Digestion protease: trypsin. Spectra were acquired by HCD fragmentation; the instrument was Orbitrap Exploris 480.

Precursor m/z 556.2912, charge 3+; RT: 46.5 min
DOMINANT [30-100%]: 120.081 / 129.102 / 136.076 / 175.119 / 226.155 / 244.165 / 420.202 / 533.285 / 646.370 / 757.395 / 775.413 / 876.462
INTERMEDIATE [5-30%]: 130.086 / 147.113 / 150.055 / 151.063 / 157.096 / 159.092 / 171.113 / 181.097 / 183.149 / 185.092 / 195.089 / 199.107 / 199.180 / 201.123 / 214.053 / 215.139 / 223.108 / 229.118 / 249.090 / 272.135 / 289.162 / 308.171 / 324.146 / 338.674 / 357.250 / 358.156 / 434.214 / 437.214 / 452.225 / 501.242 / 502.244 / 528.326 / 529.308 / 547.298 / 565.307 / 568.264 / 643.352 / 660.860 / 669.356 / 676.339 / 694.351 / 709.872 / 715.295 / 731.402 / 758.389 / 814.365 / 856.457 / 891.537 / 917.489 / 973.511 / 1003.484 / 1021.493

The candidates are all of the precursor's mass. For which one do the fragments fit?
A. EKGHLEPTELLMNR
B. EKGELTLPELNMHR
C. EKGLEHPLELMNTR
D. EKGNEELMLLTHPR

A fits best.

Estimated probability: 0.99
Marked peaks: [(171.113, "int. PT-28"), (175.119, "y(1)"), (181.097, "int. PT-18"), (195.089, "int. GH"), (199.107, "int. PT"), (272.135, "y(2)-17"), (289.162, "y(2)"), (308.171, "int. GHL"), (338.674, "b(6)-18(2+)"), (420.202, "y(3)"), (434.214, "b(4)-18"), (437.214, "int. GHLE"), (452.225, "b(4)"), (502.244, "b(9)-18(2+)"), (533.285, "y(4)"), (547.298, "b(5)-18"), (565.307, "b(5)"), (646.370, "y(5)"), (676.339, "b(6)-18"), (694.351, "b(6)"), (757.395, "y(6)-18"), (758.389, "y(6)-17"), (775.413, "y(6)"), (876.462, "y(7)"), (973.511, "y(8)"), (1003.484, "b(9)-18"), (1021.493, "b(9)")]
Probably mixed in: HWPFM(ox)VVNDAGRPK (3+, m/z 557.28): y(1) 147.113, y(2) 244.165, b(2) 324.146, y(5) 528.326, b(4) 568.264, y(6) 643.352, b(6) 814.365, y(8) 856.457